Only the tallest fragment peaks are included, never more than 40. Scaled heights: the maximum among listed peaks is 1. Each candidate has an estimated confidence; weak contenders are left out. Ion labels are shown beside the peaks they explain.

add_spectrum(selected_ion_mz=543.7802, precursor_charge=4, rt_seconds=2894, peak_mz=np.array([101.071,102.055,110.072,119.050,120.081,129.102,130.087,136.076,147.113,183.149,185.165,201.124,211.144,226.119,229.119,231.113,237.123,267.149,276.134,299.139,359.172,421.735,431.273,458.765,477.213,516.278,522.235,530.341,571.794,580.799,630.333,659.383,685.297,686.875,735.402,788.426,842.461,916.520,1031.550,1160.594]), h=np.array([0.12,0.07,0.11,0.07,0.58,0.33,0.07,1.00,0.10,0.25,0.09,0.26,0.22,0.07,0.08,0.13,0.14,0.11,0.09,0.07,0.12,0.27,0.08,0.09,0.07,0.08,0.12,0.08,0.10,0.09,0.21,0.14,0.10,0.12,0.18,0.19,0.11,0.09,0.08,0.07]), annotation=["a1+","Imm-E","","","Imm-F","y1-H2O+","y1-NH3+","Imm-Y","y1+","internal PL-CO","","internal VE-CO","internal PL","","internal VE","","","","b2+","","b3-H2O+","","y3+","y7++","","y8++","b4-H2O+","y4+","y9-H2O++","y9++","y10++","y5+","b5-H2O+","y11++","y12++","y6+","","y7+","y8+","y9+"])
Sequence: QFTYYPLVEDKEEVQRK [99%]
Modified residues: none
Chemical formula: C99H150N24O31
Backbone bonds with an ion: 12 of 16
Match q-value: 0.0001
Protein's organism: Mus musculus
Observed mass: 2171.092 Da
Residues the ladder does not order: Q1-F2, T3-Y5, Q15-R16

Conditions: Sample from Mus musculus. Experimental condition: fraction: SAX fraction pH 3. Proteins were cut into peptides with trypsin. Fragmented by HCD.